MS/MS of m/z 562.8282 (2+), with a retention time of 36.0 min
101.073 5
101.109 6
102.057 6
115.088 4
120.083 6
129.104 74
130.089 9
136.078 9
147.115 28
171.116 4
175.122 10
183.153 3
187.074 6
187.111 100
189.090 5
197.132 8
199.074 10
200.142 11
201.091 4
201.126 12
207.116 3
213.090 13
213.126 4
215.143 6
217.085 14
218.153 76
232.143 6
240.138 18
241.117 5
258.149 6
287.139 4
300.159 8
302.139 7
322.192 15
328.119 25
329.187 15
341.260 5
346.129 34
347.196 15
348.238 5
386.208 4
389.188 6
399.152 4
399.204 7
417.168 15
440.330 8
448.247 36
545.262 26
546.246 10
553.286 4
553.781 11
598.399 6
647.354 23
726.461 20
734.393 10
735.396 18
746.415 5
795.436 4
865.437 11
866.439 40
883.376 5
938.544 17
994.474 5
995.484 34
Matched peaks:
187.111,y(2)
302.139,y(3)
341.260,b(3)
440.330,b(4)
598.399,b(6)
726.461,b(7)
938.544,b(9)
866.439,y(9)-NH3
101.109,a(1)
240.138,int(VSA-H2O)
258.149,int(VSA)
287.139,int(SAQ)
386.208,int(VSAQ)
101.073,imm Q
Candidates:
  KLVVSAQPDPA (very high)
Mods: none
Formula: C50H85N13O16
Calculated monoisotopic mass: 1123.6237 Da
Error: +16.1 ppm
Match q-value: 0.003
Observed mass: 1123.642 Da
Specificity: one end was not made by the enzyme

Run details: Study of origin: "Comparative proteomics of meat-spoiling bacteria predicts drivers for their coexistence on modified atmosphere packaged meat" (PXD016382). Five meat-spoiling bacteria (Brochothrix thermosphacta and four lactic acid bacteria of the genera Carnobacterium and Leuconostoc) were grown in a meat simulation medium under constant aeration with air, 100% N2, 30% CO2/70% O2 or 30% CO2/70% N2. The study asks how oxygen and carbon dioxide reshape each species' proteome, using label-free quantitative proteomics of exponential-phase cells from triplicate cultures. Sample details: material: bacterial cells; medium: meat simulation medium; time: exponential growth phase. Cleavage enzyme: trypsin. Peptides were fragmented with HCD and the spectra were recorded on Q Exactive HF-X.